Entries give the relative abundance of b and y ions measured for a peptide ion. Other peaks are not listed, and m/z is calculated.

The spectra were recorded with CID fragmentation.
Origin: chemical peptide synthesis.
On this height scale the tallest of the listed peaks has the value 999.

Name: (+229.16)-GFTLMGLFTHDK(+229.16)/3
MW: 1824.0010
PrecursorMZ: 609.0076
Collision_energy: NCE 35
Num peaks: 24
314.684 569 y(3)(2+)
365.208 280 y(4)(2+)
376.276 599 y(1)
434.260 30 b(2)
438.742 140 y(5)(2+)
491.303 999 y(2)
495.285 60 y(6)(2+)
523.795 100 y(7)(2+)
535.308 60 b(3)
589.315 160 y(8)(2+)
628.362 679 y(3)
645.858 30 y(9)(2+)
648.392 230 b(4)
667.860 120 b(10)(2+)
725.374 410 b(11)(2+)
729.409 519 y(4)
769.916 20 y(11)(2+)
779.432 140 b(5)
836.454 759 b(6)
876.478 160 y(5)
949.538 529 b(7)
1046.583 40 y(7)
1096.606 200 b(8)
1197.654 190 b(9)

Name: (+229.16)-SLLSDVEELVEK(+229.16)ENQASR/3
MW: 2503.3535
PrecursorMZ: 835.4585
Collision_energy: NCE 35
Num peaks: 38
262.151 10 y(2)
317.202 80 b(1)
333.188 20 y(3)
430.286 150 b(2)
461.247 30 y(4)
531.299 330 y(7)(2+)
543.370 150 b(3)
575.290 250 y(5)
595.820 70 y(8)(2+)
630.402 60 b(4)
645.354 90 y(9)(2+)
701.896 310 y(10)(2+)
704.332 100 y(6)
745.429 719 b(5)
766.418 280 y(11)(2+)
844.498 150 b(6)
880.473 999 y(13)(2+)
901.022 260 b(12)(2+)
937.987 60 y(14)(2+)
965.543 380 b(13)(2+)
973.540 240 b(7)
981.503 280 y(15)(2+)
1022.564 130 b(14)(2+)
1038.045 260 y(16)(2+)
1061.590 120 y(7)
1086.594 190 b(15)(2+)
1094.587 200 y(17)(2+)
1102.583 250 b(8)
1122.112 150 b(16)(2+)
1165.628 290 b(17)(2+)
1190.633 150 y(8)
1215.667 110 b(9)
1289.701 70 y(9)
1314.735 60 b(10)
1402.785 20 y(10)
1443.778 80 b(11)
1531.828 20 y(11)
1660.870 20 y(12)

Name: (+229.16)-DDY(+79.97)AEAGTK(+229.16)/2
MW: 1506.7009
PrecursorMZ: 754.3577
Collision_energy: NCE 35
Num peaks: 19
303.195 20 y(4)(2+)
345.197 450 b(1)
376.276 569 y(1)
460.224 999 b(2)
477.323 210 y(2)
524.749 20 y(7)(2+)
534.345 629 y(3)
582.263 40 y(8)(2+)
605.382 939 y(4)
703.254 370 b(3)
734.425 330 y(5)
774.291 230 b(4)
805.462 250 y(6)
903.333 689 b(5)
974.371 440 b(6)
1031.392 350 b(7)
1048.491 609 y(7)
1132.440 140 b(8)
1163.518 440 y(8)

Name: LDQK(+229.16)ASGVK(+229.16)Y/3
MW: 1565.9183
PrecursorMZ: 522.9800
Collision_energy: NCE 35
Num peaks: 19
229.118 79 b(2)
348.218 53 y(4)(2+)
357.177 79 b(3)
357.721 316 b(4)(2+)
393.240 447 b(5)(2+)
436.756 605 b(6)(2+)
465.266 263 b(7)(2+)
514.801 815 b(8)(2+)
539.339 999 y(2)
605.882 131 y(7)(2+)
638.407 210 y(3)
669.911 53 y(8)(2+)
693.429 26 b(9)(2+)
695.429 868 y(4)
714.435 53 b(4)
727.424 53 y(9)(2+)
782.461 552 y(5)
785.472 53 b(5)
853.498 158 y(6)

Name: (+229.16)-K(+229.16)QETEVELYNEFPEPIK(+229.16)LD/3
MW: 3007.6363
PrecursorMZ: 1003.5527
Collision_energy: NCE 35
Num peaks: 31
407.765 20 y(5)(2+)
520.813 50 y(7)(2+)
537.813 60 b(5)(2+)
587.428 50 b(1)
594.347 60 y(8)(2+)
604.387 60 y(3)
651.869 200 b(7)(2+)
708.411 210 b(8)(2+)
789.943 280 b(9)(2+)
814.524 240 y(5)
844.529 10 b(3)
846.964 170 b(10)(2+)
911.485 629 b(11)(2+)
943.566 40 y(6)
945.577 10 b(4)
985.020 400 b(12)(2+)
1033.546 20 b(13)(2+)
1040.619 999 y(7)
1074.620 20 b(5)
1098.067 160 b(14)(2+)
1173.688 40 b(6)
1187.687 230 y(8)
1203.136 50 b(16)(2+)
1302.731 40 b(7)
1316.730 50 y(9)
1415.815 40 b(8)
1430.773 80 y(10)
1578.878 40 b(9)
1593.836 30 y(11)
1821.964 20 b(11)
1969.032 30 b(12)

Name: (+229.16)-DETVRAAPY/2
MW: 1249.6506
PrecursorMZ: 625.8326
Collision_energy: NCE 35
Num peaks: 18
279.134 220 y(2)
345.197 999 b(1)
350.171 10 y(3)
415.732 240 b(5)(2+)
421.208 20 y(4)
451.251 90 b(6)(2+)
474.240 120 b(2)
486.769 200 b(7)(2+)
535.296 100 b(8)(2+)
575.287 70 b(3)
577.309 30 y(5)
674.356 70 b(4)
676.378 180 y(6)
777.425 140 y(7)
830.457 20 b(5)
901.494 20 b(6)
906.468 170 y(8)
972.531 60 b(7)

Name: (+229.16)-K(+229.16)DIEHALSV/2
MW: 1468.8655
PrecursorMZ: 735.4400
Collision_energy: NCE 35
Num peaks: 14
472.794 100 b(4)(2+)
526.298 40 y(5)
541.324 490 b(5)(2+)
576.843 789 b(6)(2+)
587.428 20 b(1)
633.385 999 b(7)(2+)
655.341 10 y(6)
676.901 230 b(8)(2+)
702.455 160 b(2)
768.425 40 y(7)
815.539 30 b(3)
883.452 10 y(8)
944.582 130 b(4)
1081.641 20 b(5)

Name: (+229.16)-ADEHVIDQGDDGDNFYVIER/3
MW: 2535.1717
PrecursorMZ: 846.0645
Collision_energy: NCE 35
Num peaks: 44
301.207 68 b(1)
391.206 45 b(5)(2+)
416.234 45 b(2)
417.246 579 y(3)
528.261 23 y(8)(2+)
545.277 34 b(3)
556.772 34 y(9)(2+)
569.291 11 b(8)(2+)
614.286 23 y(10)(2+)
655.315 102 b(10)(2+)
671.799 34 y(11)(2+)
679.377 68 y(5)
682.336 45 b(4)
700.310 79 y(12)(2+)
741.339 136 b(12)(2+)
764.339 68 y(13)(2+)
781.404 715 b(5)
821.853 522 y(14)(2+)
826.446 284 y(6)
855.874 193 b(14)(2+)
878.395 11 y(15)(2+)
894.488 409 b(6)
927.929 68 y(16)(2+)
929.408 295 b(15)(2+)
940.489 409 y(7)
1009.515 409 b(7)
1010.940 488 b(16)(2+)
1055.516 170 y(8)
1060.474 329 b(17)(2+)
1060.980 999 y(18)(2+)
1112.537 613 y(9)
1117.016 227 b(18)(2+)
1137.574 91 b(8)
1181.537 91 b(19)(2+)
1194.595 34 b(9)
1227.564 443 y(10)
1309.622 34 b(10)
1342.591 227 y(11)
1399.612 545 y(12)
1424.649 23 b(11)
1527.671 159 y(13)
1596.698 11 b(13)
1642.698 284 y(14)
1755.782 114 y(15)